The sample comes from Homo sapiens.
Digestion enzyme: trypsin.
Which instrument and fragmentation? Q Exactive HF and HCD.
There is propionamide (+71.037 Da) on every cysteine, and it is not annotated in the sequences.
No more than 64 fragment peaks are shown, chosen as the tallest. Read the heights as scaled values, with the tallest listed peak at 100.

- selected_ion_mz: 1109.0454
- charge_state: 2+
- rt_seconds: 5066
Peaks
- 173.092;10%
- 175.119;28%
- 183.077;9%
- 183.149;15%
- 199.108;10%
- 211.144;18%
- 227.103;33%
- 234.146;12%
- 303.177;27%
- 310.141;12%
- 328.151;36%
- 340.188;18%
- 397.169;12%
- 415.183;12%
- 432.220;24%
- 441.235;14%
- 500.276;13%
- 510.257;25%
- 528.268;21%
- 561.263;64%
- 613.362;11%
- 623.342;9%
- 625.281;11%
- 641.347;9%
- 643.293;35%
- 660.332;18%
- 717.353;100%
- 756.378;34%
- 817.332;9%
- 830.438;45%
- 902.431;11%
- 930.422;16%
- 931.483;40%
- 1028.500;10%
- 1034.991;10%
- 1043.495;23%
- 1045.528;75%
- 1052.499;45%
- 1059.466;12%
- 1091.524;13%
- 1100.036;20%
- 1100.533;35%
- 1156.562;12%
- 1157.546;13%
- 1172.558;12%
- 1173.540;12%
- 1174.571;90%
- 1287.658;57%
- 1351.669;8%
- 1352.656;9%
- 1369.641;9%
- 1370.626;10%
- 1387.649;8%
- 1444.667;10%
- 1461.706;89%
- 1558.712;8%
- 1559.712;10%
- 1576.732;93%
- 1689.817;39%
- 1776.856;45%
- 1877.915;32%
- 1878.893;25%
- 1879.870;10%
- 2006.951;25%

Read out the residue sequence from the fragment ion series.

Since the precursor at m/z 1109.0454 has charge 2+, its neutral mass is 2216.076 Da.

We read the y series from the C-terminus, starting from water plus a proton (19.018):
y1 175.119: +156.101 = R
y2 303.177: +128.058 = Q
y3 432.220: +129.043 = E
y4 561.263: +129.043 = E
y5 660.332: +99.069 = V
y6 717.353: +57.021 = G
y7 830.438: +113.085 = L/I
y8 931.483: +101.045 = T
y9 1045.528: +114.045 = N
y10 1174.571: +129.043 = E
y11 1287.658: +113.087 = L/I
y12 1461.706: +174.048 = C(+71.04)
y13 1576.732: +115.026 = D
y14 1689.817: +113.085 = L/I
y15 1776.856: +87.039 = S
y16 1877.915: +101.059 = T
y17 2006.951: +129.036 = E
What remains between the final y ion and the whole peptide (MH+)? 210.13 = tentatively L/I + P, order unknown

Stepping through the b ions from the N-terminus, beginning from a proton (1.007):
b2 211.144: +210.137 = tentatively L/I + P, order unknown
b3 340.188: +129.044 = E
b4 441.235: +101.047 = T
b5 528.268: +87.033 = S
b6 641.347: +113.079 = L/I
b7 756.378: +115.031 = D
b8 930.422: +174.044 = C(+71.04)
b10 1172.558: +242.136 = tentatively E + L/I, or K + N, order unknown
b12 1387.649: +215.091 = tentatively N + T, or Q + S, order unknown

Partial sequence: (210.137 Da)ETSLDCLENTLGVEEQR. L = Leu or Ile.

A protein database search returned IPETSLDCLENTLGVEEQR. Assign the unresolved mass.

210.137: IP, 210.137 by calculation
The whole peptide comes to 2216.063 Da, against 2216.076 measured.

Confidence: 99%
Peak identities:
mz,ion
175.119,y1
183.149,a2
199.108,int PE-CO
211.144,b2
227.103,int PE
303.177,y2
310.141,int PET-H2O
328.151,int PET
340.188,b3
415.183,int PETS
432.220,y3
441.235,b4
500.276,a5
510.257,b5-H2O
528.268,b5
561.263,y4
623.342,b6-H2O
641.347,b6
643.293,int PETSLD
660.332,y5
717.353,y6
756.378,b7
830.438,y7
902.431,a8
930.422,b8
931.483,y8
1028.500,y9-NH3
1045.528,y9
1052.499,y18++
1100.036,precursor-H2O++
1100.533,precursor-NH3++
1156.562,y10-H2O
1157.546,y10-NH3
1172.558,b10
1174.571,y10
1287.658,y11
1369.641,b12-H2O
1370.626,b12-NH3
1387.649,b12
1444.667,y12-NH3
1461.706,y12
1558.712,y13-H2O
1559.712,y13-NH3
1576.732,y13
1689.817,y14
1776.856,y15
1877.915,y16
2006.951,y17